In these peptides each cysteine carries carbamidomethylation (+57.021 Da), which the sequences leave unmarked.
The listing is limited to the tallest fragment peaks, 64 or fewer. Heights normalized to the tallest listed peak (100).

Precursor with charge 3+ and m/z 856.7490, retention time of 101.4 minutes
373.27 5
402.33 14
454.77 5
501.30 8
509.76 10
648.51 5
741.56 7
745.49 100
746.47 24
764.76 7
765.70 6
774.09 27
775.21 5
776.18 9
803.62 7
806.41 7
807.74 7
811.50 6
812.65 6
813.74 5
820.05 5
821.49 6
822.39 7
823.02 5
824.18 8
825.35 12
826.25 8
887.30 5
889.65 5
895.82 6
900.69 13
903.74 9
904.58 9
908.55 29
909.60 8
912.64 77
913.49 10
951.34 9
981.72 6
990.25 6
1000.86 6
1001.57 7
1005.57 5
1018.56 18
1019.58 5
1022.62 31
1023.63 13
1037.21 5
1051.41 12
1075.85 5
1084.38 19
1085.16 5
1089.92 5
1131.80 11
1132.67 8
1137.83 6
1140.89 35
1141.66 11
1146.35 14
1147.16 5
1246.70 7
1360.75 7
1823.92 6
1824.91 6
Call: M[Oxidation]INSQSNNILDNWNYPFVINR (99%)
Mods: oxidation on M1
Elemental formula: C113H170N32O35S
Error: +1.0 ppm
Matched intensity: 67%
Bond coverage: 12 of 20
Species: Mesomycoplasma hyopneumoniae
Residues the ladder does not order: M1-Q5, S6-N7, N8-I9, L10-D11, N20-R21
Peak annotations:
373.27 y6^2+
402.33 y3
454.77 y7^2+
501.30 y4
509.76 b9^2+
648.51 y5
745.49 y6
746.47 y6 M+1
774.09 b13^2+
776.18 y12^2+
889.65 y14^2+
903.74 b15-18^2+
908.55 y7
909.60 y7 M+1
912.64 b15^2+
990.25 y16^2+
1001.57 b9-17
1005.57 y8-17
1018.56 b9
1019.58 b9 M+1
1022.62 y8
1023.63 y8 M+1
1084.38 b18^2+
1131.80 b19-18^2+ or b10
1140.89 b19^2+
1246.70 b11
1360.75 b12
1823.92 b15
1824.91 b15 M+1

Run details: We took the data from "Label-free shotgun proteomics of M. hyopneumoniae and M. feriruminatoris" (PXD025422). The study's record names Mesomycoplasma hyopneumoniae 232 and Mycoplasma feriruminatoris. Conditions of this sample: strain: 232; material: cells; medium: Hayflick medium without glucose with 0.5% sodium pyruvate; time: 48 h growth. Proteins were subjected to digestion with trypsin. Peptides were fragmented with CID and the spectra were recorded on LTQ Orbitrap Velos. Fragment masses are of low resolution, good to about 0.5 m/z.